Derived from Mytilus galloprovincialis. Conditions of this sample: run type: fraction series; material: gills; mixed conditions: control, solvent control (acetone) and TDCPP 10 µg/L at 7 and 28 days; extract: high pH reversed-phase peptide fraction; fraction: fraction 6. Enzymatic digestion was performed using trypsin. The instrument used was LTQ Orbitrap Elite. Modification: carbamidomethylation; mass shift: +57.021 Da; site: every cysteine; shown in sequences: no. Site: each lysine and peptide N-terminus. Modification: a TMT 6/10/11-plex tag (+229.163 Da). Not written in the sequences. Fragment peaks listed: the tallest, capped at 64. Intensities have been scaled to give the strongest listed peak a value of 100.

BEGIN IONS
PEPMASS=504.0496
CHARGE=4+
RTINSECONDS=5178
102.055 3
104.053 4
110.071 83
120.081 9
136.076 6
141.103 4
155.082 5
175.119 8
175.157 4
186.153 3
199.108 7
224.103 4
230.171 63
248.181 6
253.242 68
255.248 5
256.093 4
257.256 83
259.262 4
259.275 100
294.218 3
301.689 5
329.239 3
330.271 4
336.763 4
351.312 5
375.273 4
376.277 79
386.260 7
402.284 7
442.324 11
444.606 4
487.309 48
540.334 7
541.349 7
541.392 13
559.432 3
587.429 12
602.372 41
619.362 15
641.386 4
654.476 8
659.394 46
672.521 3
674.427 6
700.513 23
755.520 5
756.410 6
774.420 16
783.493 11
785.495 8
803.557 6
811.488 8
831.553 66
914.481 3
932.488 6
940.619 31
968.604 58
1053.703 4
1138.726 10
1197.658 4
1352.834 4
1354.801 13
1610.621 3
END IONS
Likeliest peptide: KLMHLGTDGPEK (almost certain)
Molecular formula: C81[13C]12H156N19[15N]3O24S
Monoisotopic mass: 2012.1697 Da
Explained intensity: 50%
Observed mass: 2012.169 Da
Order not shown by the fragments: H4-L5, P10-E11
Fragment annotation: 376.277 y1; 602.372 y3; 301.689 y3 2+; 659.394 y4; 774.420 y5; 932.488 y7; 587.429 b1; 294.218 b1 2+; 700.513 b2; 831.553 b3; 541.349 b5 2+; 1138.726 b6; 1354.801 b8; 487.309 y2-H2O; 641.386 y4-H2O; 756.410 y5-H2O; 914.481 y7-H2O; 559.432 a1; 672.521 a2; 803.557 a3; 155.082 int GP; 102.055 E immonium; 104.053 M immonium; 110.071 H immonium; 230.171 cleaved tag
Probably co-isolated: VLVLTHNEK, charge 3, m/z 504.32; its peaks: 442.324 b2; 541.392 b3; 619.362 y3; 654.476 b4; 755.520 b5